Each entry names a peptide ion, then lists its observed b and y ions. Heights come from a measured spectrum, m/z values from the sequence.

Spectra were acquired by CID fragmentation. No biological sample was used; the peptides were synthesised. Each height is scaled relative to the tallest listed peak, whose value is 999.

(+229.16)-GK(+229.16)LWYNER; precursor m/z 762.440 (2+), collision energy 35
304.162 51 y2
418.204 77 y3
472.310 128 b4++
553.842 205 b5++
581.268 205 y4
610.863 230 b6++
619.348 102 y7++
644.450 230 b2
675.385 871 b7++
757.534 26 b3
767.347 128 y5
880.431 230 y6
943.613 205 b4
1106.676 154 b5
1220.719 179 b6
1237.689 51 y7
1349.762 999 b7

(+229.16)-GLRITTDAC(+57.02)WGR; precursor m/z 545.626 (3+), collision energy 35
175.119 20 y1
232.140 10 y2
278.692 60 b3++
287.192 10 b1
385.758 10 b5++
400.276 30 b2
418.220 60 y3
436.282 20 b6++
493.795 999 b7++
529.314 70 b8++
578.250 50 y4
609.329 160 b9++
649.287 450 y5
674.843 10 y11++
702.369 70 b10++
730.880 80 b11++
764.314 60 y6
865.362 50 y7
966.410 20 y8
1079.494 20 y9

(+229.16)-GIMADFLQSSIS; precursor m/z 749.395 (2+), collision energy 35
864.449 500 b6
977.533 999 b7
1105.591 999 b8

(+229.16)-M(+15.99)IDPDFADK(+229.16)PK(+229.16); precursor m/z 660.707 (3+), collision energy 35
376.276 20 y1
415.797 190 y3++
473.328 30 y2
582.363 120 y6++
605.317 70 b3
639.877 999 y7++
688.403 240 y8++
754.397 30 b9++
802.923 10 b10++
817.396 40 b5
1150.529 30 b8

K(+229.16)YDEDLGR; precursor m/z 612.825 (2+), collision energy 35
175.119 40 y1
232.140 20 y2
345.224 769 y3
383.203 10 b4++
440.716 20 b5++
460.251 120 y4
497.258 30 b6++
521.328 70 b2
525.769 20 b7++
589.294 430 y5
636.355 470 b3
704.321 20 y6
765.398 100 b4
867.384 20 y7
880.425 999 b5
993.509 50 b6
1050.531 90 b7

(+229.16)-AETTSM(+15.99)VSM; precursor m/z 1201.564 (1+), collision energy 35
430.250 120 b2
531.298 130 b3
570.226 20 y5
632.345 210 b4
719.377 310 b5
772.322 10 y7
866.413 529 b6
901.364 849 y8
965.481 999 b7
1052.513 549 b8

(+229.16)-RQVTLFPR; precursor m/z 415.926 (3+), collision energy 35
175.119 185 y1
193.639 185 b1++
210.124 29 y3++
257.669 214 b2++
266.666 29 y4++
272.172 243 y2
307.203 71 b3++
317.190 29 y5++
357.727 257 b4++
386.271 171 b1
419.240 271 y3
487.803 999 b6++
514.330 43 b2
532.324 585 y4
536.329 200 b7++
633.372 414 y5
714.446 43 b4
732.440 128 y6
827.530 71 b5
860.499 57 y7
974.598 29 b6

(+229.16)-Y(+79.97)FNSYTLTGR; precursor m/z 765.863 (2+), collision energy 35
232.140 80 y2
333.188 200 y3
446.272 280 y4
456.233 10 y8++
473.200 340 b1
529.767 200 y9++
547.320 609 y5
620.268 150 b2
710.383 330 y6
734.311 999 b3
797.415 410 y7
821.343 130 b4
911.458 200 y8
984.407 190 b5
1058.526 500 y9
1085.454 110 b6
1198.538 120 b7
1299.586 30 b8
1356.607 340 b9

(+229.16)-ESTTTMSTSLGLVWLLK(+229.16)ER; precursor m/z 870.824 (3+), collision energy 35
304.162 46 y2
331.213 70 y3++
359.213 139 b1
387.755 46 y4++
444.297 70 y5++
446.245 139 b2
537.337 186 y6++
547.292 163 b3
586.871 256 y7++
643.413 302 y8++
648.340 232 b4
661.419 256 y3
671.924 256 y9++
728.466 186 y10++
749.388 395 b5
771.982 302 y11++
774.503 418 y4
822.506 349 y12++
880.428 325 b6
887.588 349 y5
931.542 209 y14++
967.460 186 b7
982.066 93 y15++
1032.590 279 y16++
1068.508 232 b8
1073.667 697 y6
1083.114 70 y17++
1126.630 581 y18++
1154.155 93 b17++
1155.540 302 b9
1172.735 372 y7
1218.677 999 b18++
1268.624 70 b10
1285.819 93 y8
1325.646 163 b11
1342.841 256 y9
1438.730 93 b12
1455.925 46 y10
1537.798 46 b13
1542.957 46 y11
1644.005 46 y12
1731.037 23 y13

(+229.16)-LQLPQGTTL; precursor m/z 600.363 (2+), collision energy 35
233.150 346 y2
391.219 77 y4
471.313 154 b2
584.397 999 b3
616.330 999 y6
729.414 154 y7
809.508 269 b5
866.530 77 b6
967.577 884 b7

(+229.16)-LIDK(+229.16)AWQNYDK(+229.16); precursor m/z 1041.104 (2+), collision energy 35
343.254 60 b1
376.276 500 y1
456.338 70 b2
491.303 60 y2
571.365 350 b3
654.366 60 y3
657.403 30 b7++
714.424 20 b8++
755.925 999 y8++
768.409 140 y4
795.956 20 b9++
813.438 40 y9++
853.469 330 b10++
869.980 80 y10++
896.468 130 y5
928.623 160 b4
999.660 210 b5
1082.547 210 y6
1153.584 190 y7
1185.740 140 b6
1313.798 130 b7
1427.841 110 b8
1510.842 380 y8
1590.904 70 b9
1625.869 120 y9
1705.931 739 b10
1738.953 60 y10

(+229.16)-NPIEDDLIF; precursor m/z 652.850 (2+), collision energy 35
279.170 143 y2
622.308 71 y5
913.446 214 b6
1026.531 999 b7

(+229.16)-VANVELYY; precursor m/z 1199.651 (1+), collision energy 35
400.276 50 b2
514.319 210 b3
613.387 240 b4
742.430 809 b5
855.514 959 b6
871.420 40 y7
1018.577 999 b7

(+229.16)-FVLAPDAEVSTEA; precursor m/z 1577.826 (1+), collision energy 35
476.307 180 b2
589.391 490 b3
660.428 999 b4
757.481 20 b5
872.508 579 b6
918.405 90 y9
943.545 160 b7
989.442 50 y10
1072.588 619 b8
1102.526 20 y11
1171.656 529 b9
1201.595 10 y12
1258.688 230 b10
1359.736 100 b11
1488.778 569 b12